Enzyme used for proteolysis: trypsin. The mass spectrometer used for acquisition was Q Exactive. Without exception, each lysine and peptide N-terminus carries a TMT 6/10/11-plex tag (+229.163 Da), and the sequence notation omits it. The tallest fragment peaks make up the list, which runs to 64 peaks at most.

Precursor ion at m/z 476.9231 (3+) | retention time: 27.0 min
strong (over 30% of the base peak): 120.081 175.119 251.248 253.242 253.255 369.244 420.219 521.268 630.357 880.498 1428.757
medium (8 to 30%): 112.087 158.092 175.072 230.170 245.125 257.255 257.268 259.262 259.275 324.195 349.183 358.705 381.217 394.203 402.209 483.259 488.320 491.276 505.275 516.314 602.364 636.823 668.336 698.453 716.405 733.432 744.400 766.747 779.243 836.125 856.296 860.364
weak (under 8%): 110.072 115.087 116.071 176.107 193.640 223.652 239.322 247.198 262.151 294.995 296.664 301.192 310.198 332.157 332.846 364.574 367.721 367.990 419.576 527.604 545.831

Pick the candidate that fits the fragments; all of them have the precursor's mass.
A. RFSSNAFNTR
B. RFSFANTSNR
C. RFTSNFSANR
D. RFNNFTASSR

D, RFNNFTASSR. b and y ions matched: 2 for A, 2 for B, 2 for C and 10 for D.

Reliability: firm, 99%
Peak annotations:
  112.09 Imm-R-NH3
  120.08 Imm-F
  158.09 y1-NH3
  175.07 internal SS
  175.12 y1
  193.64 b1^2
  230.17 cleaved tag
  245.13 y2-NH3
  262.15 y2
  324.20 b3^2
  332.16 y3-NH3
  349.18 y3
  381.22 b4^2
  402.21 y4-H2O
  420.22 y4
  505.28 b6^2
  516.31 b2-NH3
  521.27 y5
  630.36 b3-NH3
  668.34 y6
  744.40 b4-NH3
  1428.76 p